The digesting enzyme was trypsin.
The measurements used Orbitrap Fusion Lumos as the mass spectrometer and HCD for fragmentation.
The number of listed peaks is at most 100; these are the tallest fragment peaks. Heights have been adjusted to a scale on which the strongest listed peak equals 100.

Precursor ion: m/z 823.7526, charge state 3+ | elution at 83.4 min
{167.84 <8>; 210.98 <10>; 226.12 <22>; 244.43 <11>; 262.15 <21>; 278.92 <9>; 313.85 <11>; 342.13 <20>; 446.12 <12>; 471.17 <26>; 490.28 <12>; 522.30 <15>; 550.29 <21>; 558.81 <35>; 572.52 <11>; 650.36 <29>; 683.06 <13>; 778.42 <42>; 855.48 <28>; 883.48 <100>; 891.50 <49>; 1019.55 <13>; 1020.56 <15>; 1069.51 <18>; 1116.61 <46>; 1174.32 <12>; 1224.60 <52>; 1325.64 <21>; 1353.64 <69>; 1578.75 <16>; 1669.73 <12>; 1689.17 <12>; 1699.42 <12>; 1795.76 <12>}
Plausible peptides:
- C[Pyro-carbamidomethyl]LFRPILPEDEPQLQQFISR	0.35
- something unlisted	0.65
Precursor neutral mass: 2468.236 Da
Fragment annotation:
262.15: y(2)
522.30: y(4)
650.36: y(5)
778.42: y(6)
891.50: y(7)
1019.55: y(8)
1116.61: y(9)
558.81: y(9)²⁺
883.48: b(7)
1224.60: b(10)
1353.64: b(11)
1578.75: b(13)
550.29: y(9)-NH3²⁺
855.48: a(7)
1325.64: a(11)
226.12: internal PQ
342.13: internal PED
471.17: internal PEDE
1020.56: y(8) 13C